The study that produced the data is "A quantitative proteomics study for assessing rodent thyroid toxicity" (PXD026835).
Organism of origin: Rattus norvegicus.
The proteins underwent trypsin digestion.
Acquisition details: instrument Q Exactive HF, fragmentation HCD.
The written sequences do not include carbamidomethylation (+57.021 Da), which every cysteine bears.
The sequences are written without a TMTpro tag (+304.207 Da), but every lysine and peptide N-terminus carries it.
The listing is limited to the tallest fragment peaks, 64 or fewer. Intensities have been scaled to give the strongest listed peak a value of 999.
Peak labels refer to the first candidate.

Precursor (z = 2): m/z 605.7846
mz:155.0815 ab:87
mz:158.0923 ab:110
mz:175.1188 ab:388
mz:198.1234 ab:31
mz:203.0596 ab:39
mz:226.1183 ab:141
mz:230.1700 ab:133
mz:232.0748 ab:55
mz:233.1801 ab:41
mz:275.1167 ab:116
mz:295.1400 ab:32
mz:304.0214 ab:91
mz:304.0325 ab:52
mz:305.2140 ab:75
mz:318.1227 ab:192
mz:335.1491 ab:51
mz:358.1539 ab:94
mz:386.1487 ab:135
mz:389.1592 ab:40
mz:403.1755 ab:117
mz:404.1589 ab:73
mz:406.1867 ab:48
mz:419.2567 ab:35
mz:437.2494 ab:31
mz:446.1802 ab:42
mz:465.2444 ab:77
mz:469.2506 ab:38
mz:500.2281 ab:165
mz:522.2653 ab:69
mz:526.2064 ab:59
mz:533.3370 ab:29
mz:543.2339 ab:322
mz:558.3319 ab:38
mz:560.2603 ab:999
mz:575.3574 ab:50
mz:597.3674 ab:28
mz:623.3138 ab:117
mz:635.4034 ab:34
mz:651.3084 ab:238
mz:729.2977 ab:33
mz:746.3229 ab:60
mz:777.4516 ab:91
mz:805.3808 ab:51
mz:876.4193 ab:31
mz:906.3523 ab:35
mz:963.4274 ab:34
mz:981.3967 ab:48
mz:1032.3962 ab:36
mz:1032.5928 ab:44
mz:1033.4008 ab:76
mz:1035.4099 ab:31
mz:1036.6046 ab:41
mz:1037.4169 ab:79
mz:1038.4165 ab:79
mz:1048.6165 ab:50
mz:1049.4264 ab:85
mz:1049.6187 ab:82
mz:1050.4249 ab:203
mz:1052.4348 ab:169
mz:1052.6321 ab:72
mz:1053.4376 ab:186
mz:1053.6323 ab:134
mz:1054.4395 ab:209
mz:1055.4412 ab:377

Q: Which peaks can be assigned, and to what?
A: y(1) 175.1188 | y(2) 335.1491 | y(3) 406.1867 | y(5) 560.2603 | y(7) 746.3229 | b(1) 465.2444 | b(2) 522.2653 | b(3) 651.3084 | b(5) 805.3808 | b(6) 876.4193 | y(1)-NH3 158.0923 | y(2)-NH3 318.1227 | y(3)-NH3 389.1592 | y(4)-NH3 446.1802 | y(5)-NH3 543.2339 | y(7)-NH3 729.2977 | a(1) 437.2494 | a(3) 623.3138 | int PG 155.0815 | int PGA 226.1183 | int AC 232.0748 | int PGAC 386.1487 | whole tag 305.2140

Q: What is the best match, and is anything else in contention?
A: CGEPGACR
Confidence: very high, 99%

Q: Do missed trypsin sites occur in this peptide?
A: Missed cleavages: none.

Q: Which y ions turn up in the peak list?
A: y1, y2, y3, y5 and y7.